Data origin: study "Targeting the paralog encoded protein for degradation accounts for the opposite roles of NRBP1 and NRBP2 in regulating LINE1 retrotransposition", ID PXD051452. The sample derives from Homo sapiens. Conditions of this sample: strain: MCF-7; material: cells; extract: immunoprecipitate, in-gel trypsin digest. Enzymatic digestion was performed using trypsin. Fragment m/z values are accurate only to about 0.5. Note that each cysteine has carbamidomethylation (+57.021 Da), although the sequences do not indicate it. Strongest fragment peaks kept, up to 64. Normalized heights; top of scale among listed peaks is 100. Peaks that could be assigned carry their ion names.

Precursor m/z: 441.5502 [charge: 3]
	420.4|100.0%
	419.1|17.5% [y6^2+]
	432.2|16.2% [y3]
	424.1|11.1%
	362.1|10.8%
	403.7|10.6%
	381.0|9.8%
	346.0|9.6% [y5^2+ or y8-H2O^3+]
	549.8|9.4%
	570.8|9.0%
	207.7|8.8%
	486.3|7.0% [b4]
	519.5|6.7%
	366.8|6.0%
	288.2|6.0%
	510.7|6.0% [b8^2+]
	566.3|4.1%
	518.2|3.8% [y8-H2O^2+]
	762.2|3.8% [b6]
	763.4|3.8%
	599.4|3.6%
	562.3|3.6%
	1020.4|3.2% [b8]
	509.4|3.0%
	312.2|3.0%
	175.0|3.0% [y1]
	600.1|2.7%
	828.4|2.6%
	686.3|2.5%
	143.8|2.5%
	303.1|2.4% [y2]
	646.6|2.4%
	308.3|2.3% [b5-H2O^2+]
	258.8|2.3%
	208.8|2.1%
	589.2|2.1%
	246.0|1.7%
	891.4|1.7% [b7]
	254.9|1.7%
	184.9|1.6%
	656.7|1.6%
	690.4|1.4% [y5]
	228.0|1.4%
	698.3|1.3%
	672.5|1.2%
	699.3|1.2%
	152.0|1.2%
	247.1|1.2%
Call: LRSEM(+15.99)EEEKR
P(correct): 99%
Not ruled out: n/a
Modifications: oxidation on M5
Error: -0.6 ppm
Bonds covered: 6 of 9
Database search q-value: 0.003
Protein match: Zinc finger MYND domain-containing protein 11 (ZMYND11, Q15326)
Precursor neutral mass: 1321.629 Da
Order not shown by the fragments: L1-E4